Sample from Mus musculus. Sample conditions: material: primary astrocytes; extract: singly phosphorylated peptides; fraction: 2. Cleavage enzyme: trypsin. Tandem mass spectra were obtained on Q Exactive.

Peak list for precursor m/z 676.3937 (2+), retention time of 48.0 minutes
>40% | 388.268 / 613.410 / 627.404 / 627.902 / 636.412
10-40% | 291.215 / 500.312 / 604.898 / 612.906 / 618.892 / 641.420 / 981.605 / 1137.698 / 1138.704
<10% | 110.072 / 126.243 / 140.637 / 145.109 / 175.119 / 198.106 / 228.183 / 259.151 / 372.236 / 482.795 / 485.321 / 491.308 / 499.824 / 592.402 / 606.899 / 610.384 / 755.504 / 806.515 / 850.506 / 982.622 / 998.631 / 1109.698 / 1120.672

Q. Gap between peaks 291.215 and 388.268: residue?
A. The gap comes to 97.053. The residue that fits is proline (P), residue mass 97.053.

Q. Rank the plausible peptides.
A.
  (+144.10)-NLLRRS(+79.97)PK(+144.10), very strong

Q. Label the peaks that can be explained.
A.
145.11  tag ion
259.15  b1
291.22  y1
372.24  b2
388.27  y2
485.32  b3
627.40  prec-H3PO4^2
627.90  prec-H3PO4^2 M+1
641.42  b4

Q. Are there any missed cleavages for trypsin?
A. 2, namely after R4 and R5.

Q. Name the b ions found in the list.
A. b1, b2, b3 and b4.

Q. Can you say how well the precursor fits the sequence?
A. The m/z calculates to 676.3943, so the error is -0.9 ppm.

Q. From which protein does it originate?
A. Zinc finger protein 638 (Znf638, Q61464), residues 549 to 556 (not unique: other genes encoding it, 1).